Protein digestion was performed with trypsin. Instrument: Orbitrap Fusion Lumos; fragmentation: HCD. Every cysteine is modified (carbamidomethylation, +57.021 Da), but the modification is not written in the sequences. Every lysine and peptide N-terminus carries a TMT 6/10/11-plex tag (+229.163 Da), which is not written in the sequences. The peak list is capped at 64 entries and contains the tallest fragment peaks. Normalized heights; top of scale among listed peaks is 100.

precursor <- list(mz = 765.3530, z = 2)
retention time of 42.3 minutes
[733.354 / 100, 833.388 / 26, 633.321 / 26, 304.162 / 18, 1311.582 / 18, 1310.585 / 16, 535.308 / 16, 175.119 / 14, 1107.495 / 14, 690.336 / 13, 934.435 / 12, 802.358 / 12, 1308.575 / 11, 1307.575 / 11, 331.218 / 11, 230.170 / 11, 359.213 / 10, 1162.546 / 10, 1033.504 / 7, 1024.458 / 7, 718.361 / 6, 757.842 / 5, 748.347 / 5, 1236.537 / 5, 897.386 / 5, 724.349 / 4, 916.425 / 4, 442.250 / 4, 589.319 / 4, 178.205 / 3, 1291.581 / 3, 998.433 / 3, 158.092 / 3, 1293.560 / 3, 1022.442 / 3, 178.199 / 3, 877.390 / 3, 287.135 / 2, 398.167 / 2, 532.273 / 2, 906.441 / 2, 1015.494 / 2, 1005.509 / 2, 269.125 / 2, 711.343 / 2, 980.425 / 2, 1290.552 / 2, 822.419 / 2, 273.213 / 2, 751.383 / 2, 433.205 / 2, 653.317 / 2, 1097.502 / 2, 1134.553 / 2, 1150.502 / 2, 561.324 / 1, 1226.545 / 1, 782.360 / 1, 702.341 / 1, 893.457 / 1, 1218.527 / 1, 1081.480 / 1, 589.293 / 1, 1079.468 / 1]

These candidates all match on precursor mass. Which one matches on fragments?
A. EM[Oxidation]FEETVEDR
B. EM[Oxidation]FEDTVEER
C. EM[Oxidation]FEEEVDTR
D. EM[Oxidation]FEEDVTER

B, peptide EM[Oxidation]FEDTVEER. The b and y ion matches total 7 for A, 15 for B, 7 for C and 9 for D.

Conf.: 99%
Identified fragments:
precursor-CH4SO++: 733.354
b5-CH4SO: 833.388
y5: 633.321
y2: 304.162
y1: 175.119
y9-CH4SO: 1107.495
b6-CH4SO: 934.435
a1: 331.218
whole tag: 230.170
b1: 359.213
b8-CH4SO: 1162.546
b7-CH4SO: 1033.504
y8: 1024.458
b4-CH4SO: 718.361
y6: 748.347
b5: 897.386
b2-CH4SO: 442.250
b3-CH4SO: 589.319
b9-CH4SO: 1291.581
b6: 998.433
y1-NH3: 158.092
y7: 877.390
y2-NH3: 287.135
y4: 532.273
b6-H2O: 980.425
y3: 433.205
b3: 653.317
b7: 1097.502
b8: 1226.545
b4: 782.360